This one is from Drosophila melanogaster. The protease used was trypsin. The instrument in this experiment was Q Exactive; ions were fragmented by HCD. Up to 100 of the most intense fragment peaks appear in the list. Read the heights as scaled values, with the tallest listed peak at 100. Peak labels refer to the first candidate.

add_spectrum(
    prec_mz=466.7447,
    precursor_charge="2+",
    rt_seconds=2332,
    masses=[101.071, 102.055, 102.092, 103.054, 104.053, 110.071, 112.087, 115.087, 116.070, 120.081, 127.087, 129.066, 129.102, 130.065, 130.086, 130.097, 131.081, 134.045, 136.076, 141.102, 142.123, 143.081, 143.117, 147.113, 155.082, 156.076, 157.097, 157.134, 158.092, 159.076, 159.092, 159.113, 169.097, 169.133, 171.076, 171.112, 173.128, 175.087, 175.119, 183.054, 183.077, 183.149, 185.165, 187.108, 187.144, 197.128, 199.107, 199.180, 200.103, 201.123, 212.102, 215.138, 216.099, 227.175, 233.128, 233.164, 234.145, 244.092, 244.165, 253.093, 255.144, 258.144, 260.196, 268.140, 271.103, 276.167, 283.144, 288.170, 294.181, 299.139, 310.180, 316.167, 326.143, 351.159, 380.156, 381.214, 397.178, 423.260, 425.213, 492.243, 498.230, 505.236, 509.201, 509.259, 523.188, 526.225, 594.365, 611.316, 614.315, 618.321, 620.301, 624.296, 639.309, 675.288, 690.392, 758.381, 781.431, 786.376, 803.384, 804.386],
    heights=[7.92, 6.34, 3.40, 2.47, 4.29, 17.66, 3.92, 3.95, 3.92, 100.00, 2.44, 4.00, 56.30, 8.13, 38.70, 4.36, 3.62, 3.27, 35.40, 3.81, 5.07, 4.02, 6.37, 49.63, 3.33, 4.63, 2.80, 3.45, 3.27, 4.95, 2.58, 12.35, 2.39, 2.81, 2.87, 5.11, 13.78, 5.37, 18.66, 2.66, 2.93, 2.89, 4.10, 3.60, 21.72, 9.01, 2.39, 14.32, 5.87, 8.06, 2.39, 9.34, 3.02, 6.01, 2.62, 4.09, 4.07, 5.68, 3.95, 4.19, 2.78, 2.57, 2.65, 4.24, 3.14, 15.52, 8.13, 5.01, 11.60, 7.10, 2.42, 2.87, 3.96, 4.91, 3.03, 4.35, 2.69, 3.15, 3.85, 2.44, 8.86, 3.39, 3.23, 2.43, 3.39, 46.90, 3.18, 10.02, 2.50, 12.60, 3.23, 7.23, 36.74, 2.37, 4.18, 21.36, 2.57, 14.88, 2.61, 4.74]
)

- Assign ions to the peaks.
  101.071 imm Q | 102.055 imm E | 112.087 imm R-NH3 | 120.081 imm F | 129.102 y1-H2O | 130.086 y1-NH3 | 147.113 y1 | 268.140 b2 | 294.181 y2 | 380.156 b3-NH3 | 397.178 b3 | 498.230 a4 | 509.201 b4-NH3 | 526.225 b4 | 611.316 a5 | 639.309 b5 | 758.381 a6 | 786.376 b6

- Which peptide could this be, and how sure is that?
  [Gln->pyro-Glu]-QREELFK
Estimated confidence: confident

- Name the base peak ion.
  The peak at m/z 120.081 is imm F: the immonium ion of phenylalanine.

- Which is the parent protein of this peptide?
  COP9 signalosome complex subunit 8 (CSN8, Q7KTH8), residues 102 to 108.

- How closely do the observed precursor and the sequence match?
  The calculated m/z is 466.7454, so the error is -1.6 ppm.